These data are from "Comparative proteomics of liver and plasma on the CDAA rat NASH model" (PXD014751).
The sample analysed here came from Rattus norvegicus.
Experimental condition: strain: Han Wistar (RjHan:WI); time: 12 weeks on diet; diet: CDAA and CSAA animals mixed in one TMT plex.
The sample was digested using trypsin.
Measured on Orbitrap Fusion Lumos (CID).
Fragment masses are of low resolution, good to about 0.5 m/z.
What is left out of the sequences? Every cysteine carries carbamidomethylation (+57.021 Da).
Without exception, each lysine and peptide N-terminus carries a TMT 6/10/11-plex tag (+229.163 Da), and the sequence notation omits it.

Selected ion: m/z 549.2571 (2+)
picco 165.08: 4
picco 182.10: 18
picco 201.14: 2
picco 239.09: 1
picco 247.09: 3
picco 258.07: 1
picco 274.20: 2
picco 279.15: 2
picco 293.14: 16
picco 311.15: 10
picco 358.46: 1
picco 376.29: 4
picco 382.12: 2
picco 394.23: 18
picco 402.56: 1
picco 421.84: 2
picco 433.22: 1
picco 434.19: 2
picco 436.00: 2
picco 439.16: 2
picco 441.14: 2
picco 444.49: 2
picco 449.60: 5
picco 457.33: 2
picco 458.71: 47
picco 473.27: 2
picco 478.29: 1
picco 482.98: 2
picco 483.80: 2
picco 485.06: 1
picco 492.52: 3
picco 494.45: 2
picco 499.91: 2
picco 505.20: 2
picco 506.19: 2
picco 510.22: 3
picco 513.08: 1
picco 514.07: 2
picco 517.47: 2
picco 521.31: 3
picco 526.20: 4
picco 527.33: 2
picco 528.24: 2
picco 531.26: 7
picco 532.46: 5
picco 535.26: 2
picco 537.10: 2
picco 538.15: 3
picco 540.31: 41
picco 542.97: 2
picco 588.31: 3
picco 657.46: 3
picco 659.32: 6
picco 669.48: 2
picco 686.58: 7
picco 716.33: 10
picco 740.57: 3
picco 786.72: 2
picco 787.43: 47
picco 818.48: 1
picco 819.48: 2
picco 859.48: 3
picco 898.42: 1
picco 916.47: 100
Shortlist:
- WGDAGAEY - 99%
PTMs: only the fixed ones; Share of listed intensity explained: 59%; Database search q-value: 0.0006; Neutral mass: 1096.500 Da
Fragment assignments:
m/z 182.10: y(1)
m/z 311.15: y(2)
m/z 439.16: y(4)
m/z 510.22: y(5)
m/z 588.31: b(3)
m/z 659.32: b(4)
m/z 716.33: b(5)
m/z 787.43: b(6)
m/z 916.47: b(7)
m/z 165.08: y(1)-NH3
m/z 293.14: y(2)-H2O
m/z 540.31: prec-H2O^2